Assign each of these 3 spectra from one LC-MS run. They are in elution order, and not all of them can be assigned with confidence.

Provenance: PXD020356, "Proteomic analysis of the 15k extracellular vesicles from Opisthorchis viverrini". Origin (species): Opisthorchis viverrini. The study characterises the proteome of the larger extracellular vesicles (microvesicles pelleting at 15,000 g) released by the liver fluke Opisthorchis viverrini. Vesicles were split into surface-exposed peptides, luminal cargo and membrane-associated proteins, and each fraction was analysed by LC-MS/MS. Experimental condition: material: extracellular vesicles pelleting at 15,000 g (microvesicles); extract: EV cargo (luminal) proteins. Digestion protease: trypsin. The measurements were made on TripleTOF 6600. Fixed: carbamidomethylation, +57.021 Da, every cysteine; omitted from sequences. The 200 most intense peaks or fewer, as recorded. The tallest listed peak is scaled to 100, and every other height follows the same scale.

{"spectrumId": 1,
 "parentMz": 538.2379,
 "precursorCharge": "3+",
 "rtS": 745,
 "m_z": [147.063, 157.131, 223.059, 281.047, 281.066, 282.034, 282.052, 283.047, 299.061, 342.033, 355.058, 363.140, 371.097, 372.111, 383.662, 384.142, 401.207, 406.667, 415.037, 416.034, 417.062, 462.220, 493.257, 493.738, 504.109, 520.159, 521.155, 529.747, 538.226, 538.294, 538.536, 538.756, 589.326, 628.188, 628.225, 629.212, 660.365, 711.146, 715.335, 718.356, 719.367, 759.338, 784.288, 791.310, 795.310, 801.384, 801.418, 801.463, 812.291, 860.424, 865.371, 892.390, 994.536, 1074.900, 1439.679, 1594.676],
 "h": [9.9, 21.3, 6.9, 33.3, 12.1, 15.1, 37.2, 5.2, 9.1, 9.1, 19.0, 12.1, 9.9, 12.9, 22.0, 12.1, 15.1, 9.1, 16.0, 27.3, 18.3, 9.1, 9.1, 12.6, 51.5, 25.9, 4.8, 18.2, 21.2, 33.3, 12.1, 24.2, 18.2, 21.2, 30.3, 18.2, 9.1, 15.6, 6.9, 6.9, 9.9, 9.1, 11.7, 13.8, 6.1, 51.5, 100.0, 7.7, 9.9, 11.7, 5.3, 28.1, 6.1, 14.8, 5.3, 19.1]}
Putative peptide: SHECNPSPNQISDK
How sure: less likely
Lower-ranked matches: none in contention
Assignments: 363.14 = b6++, 401.21 = y7++, 493.26 = y9++, 628.23 = b5, 801.42 = y7, 812.29 = b7

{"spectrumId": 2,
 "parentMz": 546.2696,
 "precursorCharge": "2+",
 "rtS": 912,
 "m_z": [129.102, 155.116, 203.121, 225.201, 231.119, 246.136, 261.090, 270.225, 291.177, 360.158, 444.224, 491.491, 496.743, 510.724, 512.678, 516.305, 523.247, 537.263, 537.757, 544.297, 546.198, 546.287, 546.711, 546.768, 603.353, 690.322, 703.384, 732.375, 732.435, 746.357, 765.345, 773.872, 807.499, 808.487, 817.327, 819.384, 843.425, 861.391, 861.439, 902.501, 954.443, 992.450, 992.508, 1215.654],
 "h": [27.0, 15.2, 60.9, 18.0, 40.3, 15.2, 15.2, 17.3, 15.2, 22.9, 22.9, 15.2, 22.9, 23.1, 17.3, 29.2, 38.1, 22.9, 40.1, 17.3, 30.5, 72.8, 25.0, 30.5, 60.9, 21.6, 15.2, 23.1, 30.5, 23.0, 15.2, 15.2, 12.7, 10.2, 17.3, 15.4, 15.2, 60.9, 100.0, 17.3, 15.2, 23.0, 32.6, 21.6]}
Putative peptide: VMEESIQAGK
How sure: more likely than not
Lower-ranked matches: none in contention
Assignments: 129.10 = y1-H2O, 203.12 = a2, 231.12 = b2, 261.09 = int ME, 360.16 = b3, 496.74 = y9++, 516.31 = y5, 537.26 = precursor-H2O++, 537.76 = precursor-NH3++, 603.35 = y6, 732.38 = y7, 843.43 = y8-H2O, 861.44 = y8

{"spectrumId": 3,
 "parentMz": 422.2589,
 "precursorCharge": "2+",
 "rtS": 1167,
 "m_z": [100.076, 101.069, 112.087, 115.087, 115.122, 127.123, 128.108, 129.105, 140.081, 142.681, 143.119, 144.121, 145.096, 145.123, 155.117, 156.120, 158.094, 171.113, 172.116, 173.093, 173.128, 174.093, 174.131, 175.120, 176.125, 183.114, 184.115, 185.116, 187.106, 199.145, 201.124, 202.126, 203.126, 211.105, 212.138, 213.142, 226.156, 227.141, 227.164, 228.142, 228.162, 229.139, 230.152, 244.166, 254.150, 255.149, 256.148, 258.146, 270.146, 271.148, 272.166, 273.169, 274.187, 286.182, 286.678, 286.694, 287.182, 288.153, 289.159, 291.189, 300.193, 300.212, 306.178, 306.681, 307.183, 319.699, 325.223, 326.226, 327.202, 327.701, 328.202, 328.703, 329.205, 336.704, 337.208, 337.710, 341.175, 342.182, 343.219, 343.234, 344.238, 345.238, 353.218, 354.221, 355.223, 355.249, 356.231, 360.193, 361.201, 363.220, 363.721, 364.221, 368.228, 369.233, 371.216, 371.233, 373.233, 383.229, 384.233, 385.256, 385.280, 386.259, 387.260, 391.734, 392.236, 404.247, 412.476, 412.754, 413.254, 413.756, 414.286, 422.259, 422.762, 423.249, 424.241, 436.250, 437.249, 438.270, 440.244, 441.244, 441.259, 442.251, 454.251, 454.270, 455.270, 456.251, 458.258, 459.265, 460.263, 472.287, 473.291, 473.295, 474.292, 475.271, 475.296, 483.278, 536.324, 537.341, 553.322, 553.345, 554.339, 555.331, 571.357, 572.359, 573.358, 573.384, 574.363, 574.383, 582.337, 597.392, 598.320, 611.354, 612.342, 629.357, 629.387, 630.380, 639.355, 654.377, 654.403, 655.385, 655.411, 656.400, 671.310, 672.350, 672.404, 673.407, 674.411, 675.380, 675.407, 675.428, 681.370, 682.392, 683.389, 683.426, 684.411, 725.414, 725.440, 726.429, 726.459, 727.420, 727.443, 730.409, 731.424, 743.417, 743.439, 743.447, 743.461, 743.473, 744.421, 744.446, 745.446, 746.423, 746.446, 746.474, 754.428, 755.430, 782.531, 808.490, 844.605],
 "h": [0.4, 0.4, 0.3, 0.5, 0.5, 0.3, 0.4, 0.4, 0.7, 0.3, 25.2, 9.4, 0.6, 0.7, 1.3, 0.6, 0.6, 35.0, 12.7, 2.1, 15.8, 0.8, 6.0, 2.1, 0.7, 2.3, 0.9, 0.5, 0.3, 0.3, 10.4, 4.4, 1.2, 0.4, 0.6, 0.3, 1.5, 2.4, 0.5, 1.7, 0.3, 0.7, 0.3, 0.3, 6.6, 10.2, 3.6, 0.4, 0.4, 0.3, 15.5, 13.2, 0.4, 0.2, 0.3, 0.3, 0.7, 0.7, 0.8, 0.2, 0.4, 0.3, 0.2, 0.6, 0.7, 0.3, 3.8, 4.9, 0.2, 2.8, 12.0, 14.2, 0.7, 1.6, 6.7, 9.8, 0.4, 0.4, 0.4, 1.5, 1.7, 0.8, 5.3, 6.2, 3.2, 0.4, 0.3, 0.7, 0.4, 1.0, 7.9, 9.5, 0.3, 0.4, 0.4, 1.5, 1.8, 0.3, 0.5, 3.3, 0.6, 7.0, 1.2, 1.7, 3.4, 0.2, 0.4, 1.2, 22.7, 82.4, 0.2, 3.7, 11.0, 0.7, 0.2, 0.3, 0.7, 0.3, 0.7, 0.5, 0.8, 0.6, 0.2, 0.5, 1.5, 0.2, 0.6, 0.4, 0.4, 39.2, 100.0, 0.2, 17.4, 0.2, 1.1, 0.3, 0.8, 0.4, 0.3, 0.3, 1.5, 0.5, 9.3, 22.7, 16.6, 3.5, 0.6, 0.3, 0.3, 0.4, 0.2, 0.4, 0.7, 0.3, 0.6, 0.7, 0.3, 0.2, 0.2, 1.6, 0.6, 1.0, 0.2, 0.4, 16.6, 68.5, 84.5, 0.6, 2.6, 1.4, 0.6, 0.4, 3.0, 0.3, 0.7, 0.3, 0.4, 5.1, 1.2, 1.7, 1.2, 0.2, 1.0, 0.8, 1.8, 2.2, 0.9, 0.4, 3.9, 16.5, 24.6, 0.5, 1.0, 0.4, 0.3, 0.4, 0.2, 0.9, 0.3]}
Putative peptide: VATVSLPR with an M+1 precursor
How sure: highly likely
Lower-ranked matches: none in contention
Calculated mass: 841.5022 Da
Stretches of unproven order: L6-P7
Assignments: 112.09 = immonium R-NH3, 143.12 = a2, 158.09 = y1-NH3, 171.11 = b2, 175.12 = y1, 176.13 = y1 iso1, 244.17 = a3, 254.15 = b3-H2O, 255.15 = y2-NH3, 270.15 = int TVS-H2O, 286.18 = y5++, 288.15 = int TVS, 300.19 = int VSL, 327.70 = y6-H2O++, 328.20 = y6-H2O++ iso1, 336.70 = y6++, 337.21 = y6++ iso1, 343.23 = a4, 353.22 = b4-H2O, 363.22 = y7-H2O++, 363.72 = y7-H2O++ iso1, 368.23 = y3-NH3, 371.23 = b4, 385.26 = y3, 412.75 = precursor-H2O++, 413.25 = precursor-H2O++ iso1, 440.24 = b5-H2O, 454.27 = y4-H2O, 458.26 = b5, 459.27 = b5 iso1, 472.29 = y4, 554.34 = y5-NH3, 571.36 = y5, 572.36 = y5 iso1, 573.36 = y5 iso2, 574.36 = y5 iso3, 654.40 = y6-H2O, 655.39 = y6-NH3, 655.41 = y6-H2O iso1, 672.40 = y6, 673.41 = y6 iso1, 725.44 = y7-H2O, 743.44 = y7